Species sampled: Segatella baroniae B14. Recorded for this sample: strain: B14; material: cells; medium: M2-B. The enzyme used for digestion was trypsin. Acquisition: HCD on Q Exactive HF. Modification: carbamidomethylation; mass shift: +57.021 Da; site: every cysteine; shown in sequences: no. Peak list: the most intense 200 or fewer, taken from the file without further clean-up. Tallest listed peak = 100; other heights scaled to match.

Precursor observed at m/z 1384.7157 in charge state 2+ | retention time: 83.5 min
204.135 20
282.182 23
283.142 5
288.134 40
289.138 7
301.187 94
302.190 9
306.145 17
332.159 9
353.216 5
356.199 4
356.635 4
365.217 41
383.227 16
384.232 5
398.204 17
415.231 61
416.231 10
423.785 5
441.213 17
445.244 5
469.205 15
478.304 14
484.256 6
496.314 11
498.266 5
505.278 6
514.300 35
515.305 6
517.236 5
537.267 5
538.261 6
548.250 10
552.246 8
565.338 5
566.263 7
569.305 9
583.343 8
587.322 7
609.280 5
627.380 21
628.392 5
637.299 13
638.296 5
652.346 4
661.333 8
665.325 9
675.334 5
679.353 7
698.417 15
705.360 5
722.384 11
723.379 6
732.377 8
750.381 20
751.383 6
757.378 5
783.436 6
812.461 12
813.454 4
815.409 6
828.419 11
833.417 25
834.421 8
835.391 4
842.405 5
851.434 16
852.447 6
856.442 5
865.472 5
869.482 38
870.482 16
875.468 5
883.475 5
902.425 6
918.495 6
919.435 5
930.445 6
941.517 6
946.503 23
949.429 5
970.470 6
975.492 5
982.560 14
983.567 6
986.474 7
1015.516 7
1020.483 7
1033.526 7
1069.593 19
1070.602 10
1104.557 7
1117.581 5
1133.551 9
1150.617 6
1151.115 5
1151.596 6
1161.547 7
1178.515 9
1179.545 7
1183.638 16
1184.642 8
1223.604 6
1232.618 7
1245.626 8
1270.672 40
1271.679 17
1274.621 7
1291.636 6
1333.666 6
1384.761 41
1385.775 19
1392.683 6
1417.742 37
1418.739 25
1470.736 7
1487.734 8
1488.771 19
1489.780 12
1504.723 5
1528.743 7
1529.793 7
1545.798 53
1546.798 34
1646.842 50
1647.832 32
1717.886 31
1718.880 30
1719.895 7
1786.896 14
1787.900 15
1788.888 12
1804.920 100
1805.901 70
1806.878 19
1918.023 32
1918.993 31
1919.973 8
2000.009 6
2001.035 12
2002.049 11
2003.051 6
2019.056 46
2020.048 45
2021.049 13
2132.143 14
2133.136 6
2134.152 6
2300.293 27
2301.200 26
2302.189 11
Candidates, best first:
1. ASFYPALTISATGAFSNSLGNAIVNPGK	99%
Modifications: none
Mass error: -0.5 ppm
Explained intensity: 66%
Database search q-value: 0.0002
Protein: Multidrug resistance protein, FusA/NodT family (PBR_1678, D8DVS0)
Location: 307-334
Species: Segatella baroniae
Residues whose order the peaks leave open: A1-F3, G27-K28
Identified fragments:
y2: 204.135
internal PAL: 282.182
b3-H2O: 288.134
b3-H2O M+1: 289.138
y3: 301.187
y3 M+1: 302.190
b3: 306.145
internal YPA: 332.159
internal PALT: 383.227
internal PALT M+1: 384.232
y4-NH3: 398.204
y4: 415.231
y4 M+1: 416.231
a4: 441.213
internal YPAL: 445.244
b4: 469.205
internal PALTI: 496.314
y5: 514.300
y5 M+1: 515.305
b5-H2O: 548.250
b5: 566.263
internal PALTIS: 583.343
y6: 627.380
b6: 637.299
y7: 698.417
a7: 722.384
b7-H2O: 732.377
b7: 750.381
b7 M+1: 751.383
y8: 812.461
y17-NH3^2: 815.409
b8-H2O: 833.417
b8-H2O M+1: 834.421
b8: 851.434
y9: 869.482
y9 M+1: 870.482
b9-H2O: 946.503
y10: 982.560
y10 M+1: 983.567
b10-H2O: 1033.526
y11: 1069.593
y11 M+1: 1070.602
b11-H2O: 1104.557
y24^2: 1150.617
y24^2 M+1: 1151.115
y12: 1183.638
y12 M+1: 1184.642
y13: 1270.672
y13 M+1: 1271.679
b14-H2O: 1333.666
y14: 1417.742
y14 M+1: 1418.739
y15: 1488.771
y15 M+1: 1489.780
y16: 1545.798
y16 M+1: 1546.798
y17: 1646.842
y17 M+1: 1647.832
y18: 1717.886
y18 M+1: 1718.880
y18 M+2: 1719.895
y19: 1804.920
y20: 1918.023
y21-H2O: 2001.035
y21-H2O M+1: 2002.049
y21-H2O M+2: 2003.051
y21: 2019.056
y21 M+1: 2020.048
y21 M+2: 2021.049
y22: 2132.143
y22 M+1: 2133.136
y22 M+2: 2134.152